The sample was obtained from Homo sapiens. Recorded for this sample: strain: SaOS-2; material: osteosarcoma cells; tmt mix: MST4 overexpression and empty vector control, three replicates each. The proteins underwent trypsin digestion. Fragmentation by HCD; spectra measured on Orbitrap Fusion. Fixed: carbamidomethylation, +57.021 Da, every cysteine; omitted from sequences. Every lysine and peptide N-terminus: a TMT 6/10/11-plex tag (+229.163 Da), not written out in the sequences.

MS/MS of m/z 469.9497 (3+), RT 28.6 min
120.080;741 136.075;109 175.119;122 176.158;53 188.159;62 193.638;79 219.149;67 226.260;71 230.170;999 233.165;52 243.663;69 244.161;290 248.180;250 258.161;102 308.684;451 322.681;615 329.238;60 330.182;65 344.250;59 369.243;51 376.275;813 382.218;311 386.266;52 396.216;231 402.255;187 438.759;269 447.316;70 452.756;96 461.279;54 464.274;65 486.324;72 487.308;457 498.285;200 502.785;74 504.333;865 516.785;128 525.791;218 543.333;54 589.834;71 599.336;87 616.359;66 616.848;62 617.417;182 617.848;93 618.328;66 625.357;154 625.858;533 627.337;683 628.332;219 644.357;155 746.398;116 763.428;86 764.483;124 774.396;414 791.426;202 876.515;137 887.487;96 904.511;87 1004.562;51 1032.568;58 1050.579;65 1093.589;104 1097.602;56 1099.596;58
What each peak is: 376.275 (y1), 504.333 (y2), 617.417 (y3), 764.483 (y4), 386.266 (b1), 193.638 (b1²⁺), 258.161 (b2²⁺), 644.357 (b3), 322.681 (b3²⁺), 791.426 (b4), 396.216 (b4²⁺), 904.511 (b5), 452.756 (b5²⁺), 1032.568 (b6), 516.785 (b6²⁺), 486.324 (y2-H2O), 487.308 (y2-NH3), 244.161 (y2-NH3²⁺), 876.515 (y5-NH3), 438.759 (y5-NH3²⁺), 1004.562 (y6-H2O), 502.785 (y6-H2O²⁺), 498.285 (b2-NH3), 627.337 (b3-NH3), 774.396 (b4-NH3), 887.487 (b5-NH3), 616.359 (a3), 763.428 (a4), 464.274 (prec-NH3³⁺), 120.080 (imm F), 230.170 (cleaved tag)
Candidate: REEFIQK (0.99)
Precursor mass error: -1.0 ppm
Explained intensity: 67%
Cleavages seen: 6 of 6
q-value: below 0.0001
Source protein: Signal recognition particle receptor subunit alpha (SRPRA, P08240)
Organism: Homo sapiens